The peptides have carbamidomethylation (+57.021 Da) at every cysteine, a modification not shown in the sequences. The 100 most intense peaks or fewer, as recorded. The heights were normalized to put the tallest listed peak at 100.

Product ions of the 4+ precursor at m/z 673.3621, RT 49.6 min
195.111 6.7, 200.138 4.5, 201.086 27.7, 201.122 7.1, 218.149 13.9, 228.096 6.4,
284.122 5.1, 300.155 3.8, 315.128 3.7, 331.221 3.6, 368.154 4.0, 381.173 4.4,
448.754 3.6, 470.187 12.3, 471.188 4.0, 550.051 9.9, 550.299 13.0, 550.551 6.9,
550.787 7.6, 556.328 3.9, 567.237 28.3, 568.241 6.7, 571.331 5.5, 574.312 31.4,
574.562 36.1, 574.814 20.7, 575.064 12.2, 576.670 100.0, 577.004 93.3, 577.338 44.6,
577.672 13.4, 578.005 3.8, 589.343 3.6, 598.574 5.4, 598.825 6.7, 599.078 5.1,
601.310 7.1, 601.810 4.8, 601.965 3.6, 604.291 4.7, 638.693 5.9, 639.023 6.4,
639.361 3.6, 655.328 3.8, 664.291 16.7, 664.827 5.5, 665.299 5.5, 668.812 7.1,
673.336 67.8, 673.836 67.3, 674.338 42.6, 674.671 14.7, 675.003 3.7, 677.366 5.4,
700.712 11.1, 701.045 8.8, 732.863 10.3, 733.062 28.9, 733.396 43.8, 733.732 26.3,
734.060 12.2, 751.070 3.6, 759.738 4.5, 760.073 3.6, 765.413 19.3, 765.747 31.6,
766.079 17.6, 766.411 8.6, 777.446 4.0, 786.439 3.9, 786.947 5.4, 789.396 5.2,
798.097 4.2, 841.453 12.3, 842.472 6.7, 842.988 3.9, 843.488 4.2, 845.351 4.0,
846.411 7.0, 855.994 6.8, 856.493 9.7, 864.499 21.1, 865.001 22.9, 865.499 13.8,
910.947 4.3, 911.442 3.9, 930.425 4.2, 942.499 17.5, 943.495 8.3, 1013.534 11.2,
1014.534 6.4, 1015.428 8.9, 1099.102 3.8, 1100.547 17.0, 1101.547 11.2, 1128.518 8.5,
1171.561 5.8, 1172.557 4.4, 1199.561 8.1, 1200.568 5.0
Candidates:
#1 AEVPPPADADPSPLRPLAPAATPQRR - 0.90
Modifications: none
Matched intensity: 51%
Bonds covered: 11 of 25
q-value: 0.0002
Organism: Nitrospira moscoviensis
Neutral mass: 2689.419 Da
Explained peaks:
331.221: y2
556.328: y4
448.754: y8²⁺
589.343: y11²⁺
864.499: y16²⁺
576.670: y16³⁺
638.693: y18³⁺
700.712: y20³⁺
1099.102: y21²⁺
733.062: y21³⁺
765.413: y22³⁺
598.574: y23⁴⁺
201.086: b2
300.155: b3
855.994: y16-NH3²⁺
284.122: int(PAD)
381.173: int(PPAD)
470.187: int(PADAD)
567.237: int(PPADAD)
471.188: int(PADAD) M+1
568.241: int(PPADAD) M+1
577.004: y16³⁺ M+1
577.338: y16³⁺ M+2
577.672: y16³⁺ M+3
598.825: y23⁴⁺ M+1
599.078: y23⁴⁺ M+2
639.023: y18³⁺ M+1
639.361: y18³⁺ M+2
701.045: y20³⁺ M+1
733.396: y21³⁺ M+1
733.732: y21³⁺ M+2
734.060: y21³⁺ M+3
765.747: y22³⁺ M+1
766.079: y22³⁺ M+2
766.411: y22³⁺ M+3
856.493: y16-NH3²⁺ M+1
865.001: y16²⁺ M+1
865.499: y16²⁺ M+2

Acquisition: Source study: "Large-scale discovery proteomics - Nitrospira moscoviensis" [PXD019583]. Species: Nitrospira moscoviensis. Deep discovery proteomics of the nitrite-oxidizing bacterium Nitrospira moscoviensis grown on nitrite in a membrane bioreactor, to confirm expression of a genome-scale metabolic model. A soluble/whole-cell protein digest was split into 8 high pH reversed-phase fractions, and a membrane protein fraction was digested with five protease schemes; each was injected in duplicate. Digested with trypsin. The instrument in this experiment was Q Exactive.